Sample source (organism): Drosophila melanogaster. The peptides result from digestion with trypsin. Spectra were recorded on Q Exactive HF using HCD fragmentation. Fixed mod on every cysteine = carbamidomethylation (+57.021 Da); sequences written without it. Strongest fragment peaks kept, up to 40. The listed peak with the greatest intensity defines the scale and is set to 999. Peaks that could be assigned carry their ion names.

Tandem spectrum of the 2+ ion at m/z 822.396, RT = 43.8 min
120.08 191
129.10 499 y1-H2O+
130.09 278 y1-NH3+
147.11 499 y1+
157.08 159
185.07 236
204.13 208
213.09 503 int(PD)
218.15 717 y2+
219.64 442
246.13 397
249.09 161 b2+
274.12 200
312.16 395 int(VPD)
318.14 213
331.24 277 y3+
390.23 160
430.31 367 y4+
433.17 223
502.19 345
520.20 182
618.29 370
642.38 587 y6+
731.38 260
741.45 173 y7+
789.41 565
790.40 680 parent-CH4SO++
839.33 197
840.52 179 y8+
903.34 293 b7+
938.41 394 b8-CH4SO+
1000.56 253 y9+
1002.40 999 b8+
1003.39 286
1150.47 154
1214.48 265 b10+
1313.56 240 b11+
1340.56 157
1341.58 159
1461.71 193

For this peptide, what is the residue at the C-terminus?
K, that is, lysine.

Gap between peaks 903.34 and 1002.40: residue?
The observed gap, 99.06, agrees with the residue mass of valine (V), 99.07.

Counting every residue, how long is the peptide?
It has 14 residues.

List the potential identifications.
TM(ox)EEHCVVPDVIAK [0.99]

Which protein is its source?
GH25425p (Dmel\CG6180, Q9VK60), residues 79 to 92.